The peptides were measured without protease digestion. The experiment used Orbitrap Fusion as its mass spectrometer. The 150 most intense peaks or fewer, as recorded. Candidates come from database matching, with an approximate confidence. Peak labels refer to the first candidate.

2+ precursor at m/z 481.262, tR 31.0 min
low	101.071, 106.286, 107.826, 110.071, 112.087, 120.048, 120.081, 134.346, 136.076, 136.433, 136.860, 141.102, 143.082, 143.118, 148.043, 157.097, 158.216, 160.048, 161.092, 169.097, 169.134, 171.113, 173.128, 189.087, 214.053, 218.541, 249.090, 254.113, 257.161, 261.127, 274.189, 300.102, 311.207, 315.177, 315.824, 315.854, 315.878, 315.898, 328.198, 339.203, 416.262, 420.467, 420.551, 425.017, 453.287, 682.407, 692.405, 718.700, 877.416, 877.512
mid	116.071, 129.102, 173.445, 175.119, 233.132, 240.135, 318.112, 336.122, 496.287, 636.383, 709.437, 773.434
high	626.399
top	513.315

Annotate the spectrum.
175.119 → y1
274.189 → y2
416.262 → y4
513.315 → y5
257.161 → y5++
626.399 → y6
773.434 → y7
189.087 → b2
336.122 → b3
328.198 → y3-NH3
496.287 → y5-NH3
709.437 → y7-CH4SO
318.112 → b3-H2O
161.092 → a2
141.102 → PA-CO internal
143.082 → AA internal
143.118 → AV-CO internal
169.097 → PA internal
171.113 → AV internal
233.132 → M(+15.99)L-CO internal
240.135 → PAA internal
249.090 → TM(+15.99) internal
261.127 → M(+15.99)L internal
339.203 → PAAV internal
112.087 → Imm-R-NH3

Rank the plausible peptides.
STM(+15.99)LPAAVR
Posterior probability: 99%

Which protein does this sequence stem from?
Protein transport protein Sec24D (SEC24D, O94855), residues 899 to 907.

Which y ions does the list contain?
y1, y2, y4, y5, y6 and y7.